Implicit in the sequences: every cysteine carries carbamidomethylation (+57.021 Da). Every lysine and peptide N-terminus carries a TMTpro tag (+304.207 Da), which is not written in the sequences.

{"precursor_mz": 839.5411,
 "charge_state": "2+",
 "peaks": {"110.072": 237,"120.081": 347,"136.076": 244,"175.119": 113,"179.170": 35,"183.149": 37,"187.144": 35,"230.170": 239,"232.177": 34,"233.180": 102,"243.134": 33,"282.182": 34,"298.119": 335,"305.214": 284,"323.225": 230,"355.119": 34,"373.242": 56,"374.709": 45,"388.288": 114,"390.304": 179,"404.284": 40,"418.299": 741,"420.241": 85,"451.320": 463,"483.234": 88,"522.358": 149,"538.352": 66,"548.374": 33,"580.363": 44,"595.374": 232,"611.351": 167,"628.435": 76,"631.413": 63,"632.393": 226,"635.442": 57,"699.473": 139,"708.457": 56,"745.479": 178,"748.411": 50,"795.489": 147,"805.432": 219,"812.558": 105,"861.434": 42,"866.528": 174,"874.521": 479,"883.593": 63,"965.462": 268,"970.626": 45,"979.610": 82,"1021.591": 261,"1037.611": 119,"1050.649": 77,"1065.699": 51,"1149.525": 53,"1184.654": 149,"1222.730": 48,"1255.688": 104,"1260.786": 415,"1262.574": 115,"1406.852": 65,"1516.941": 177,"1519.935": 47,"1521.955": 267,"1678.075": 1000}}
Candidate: LPLAIASIGSK (very strong)
Modifications: only the fixed ones
Molecular formula: C65[13C]14H138N14[15N]4O20
Calculated monoisotopic mass: 1677.0686 Da
Precursor error: -0.6 ppm
Matched intensity: 43%
Backbone bonds with an ion: 9 of 10
Protein: Apoptosis-stimulating of p53 protein 2 isoform X1 (TP53BP2, A0A9F2MZ42)
Location: 550-560
Neutral mass: 1677.068 Da
Peaks accounted for: [(282.182, "PLA internal"), (305.214, "cleaved tag"), (390.304, "a1"), (418.299, "b1"), (451.320, "y1"), (538.352, "y2"), (595.374, "y3"), (628.435, "b3"), (699.473, "b4"), (708.457, "y4"), (795.489, "y5"), (812.558, "b5"), (866.528, "y6"), (883.593, "b6"), (970.626, "b7"), (979.610, "y7"), (1050.649, "y8"), (1065.699, "b8-H2O"), (1260.786, "y10"), (1678.075, "p")]

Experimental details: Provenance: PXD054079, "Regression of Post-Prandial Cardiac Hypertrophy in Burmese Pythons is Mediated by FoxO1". The analysed material came from Python bivittatus. The sample: material: heart ventricle tissue; mixed: pooled feeding timepoints (TMT multiplex). The protease used was trypsin. Mass spectrometer used: Q Exactive HF-X. Multiply charged fragments may be listed at their singly charged m/z, since the data were charge-deconvoluted.